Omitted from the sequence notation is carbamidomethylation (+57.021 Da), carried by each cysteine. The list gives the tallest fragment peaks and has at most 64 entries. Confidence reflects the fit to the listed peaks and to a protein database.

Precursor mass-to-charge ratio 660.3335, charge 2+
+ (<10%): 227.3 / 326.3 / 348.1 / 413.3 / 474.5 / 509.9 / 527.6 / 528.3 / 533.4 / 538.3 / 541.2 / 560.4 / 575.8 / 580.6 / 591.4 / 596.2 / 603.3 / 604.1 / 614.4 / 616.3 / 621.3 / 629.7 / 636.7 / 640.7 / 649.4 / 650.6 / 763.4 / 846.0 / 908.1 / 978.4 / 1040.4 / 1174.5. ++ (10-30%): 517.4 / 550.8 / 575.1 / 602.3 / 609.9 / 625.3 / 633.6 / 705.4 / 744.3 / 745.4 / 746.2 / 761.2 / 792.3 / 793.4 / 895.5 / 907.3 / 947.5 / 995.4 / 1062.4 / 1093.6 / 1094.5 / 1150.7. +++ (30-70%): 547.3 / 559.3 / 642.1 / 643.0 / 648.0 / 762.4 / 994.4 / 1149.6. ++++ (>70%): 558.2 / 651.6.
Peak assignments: y5 (558.2), y6 +F (705.4), y7 +S (792.3), y8 +D (907.3), y9 +S (994.4), y10 +V (1093.6), y10++ (547.3), b2 +LL (227.3), b3 +V (326.3), b4 +S (413.3), b5 +D (528.3), b7 +SF (762.4), y5-NH3 (541.2), prec-H2O++ (651.6), y5 isotope (559.3), b7 isotope (763.4), y8 isotope (908.1), y9 isotope (995.4), y10 isotope (1094.5)
Candidates:
1) LLVSDSFPGNDR (0.99)
PTMs: none
Formula: C57H90N16O20
Calculated monoisotopic mass: 1318.6517 Da
Precursor error: +0.5 ppm
Matched intensity: 47%
Cleavages seen: 6 of 11
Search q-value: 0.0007
From protein: NADP-dependent glyceraldehyde-3-phosphate dehydrogenase (KP509_07G028200, A0A8T2UGD2)
Location: 137-148
Taxon: Ceratopteris richardii
Measured neutral mass: 1318.652 Da
Order taken from the database: P8-R12

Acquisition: The sample was taken from Ceratopteris richardii. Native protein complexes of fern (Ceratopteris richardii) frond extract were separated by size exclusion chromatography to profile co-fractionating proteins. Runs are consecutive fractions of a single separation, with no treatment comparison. Conditions of this sample: run type: fraction series; material: frond extract; extract: native extract, size exclusion chromatography. The protease here was trypsin. Acquisition instrument: Orbitrap Fusion. Low-resolution MS/MS; allow 0.5 m/z on fragment masses.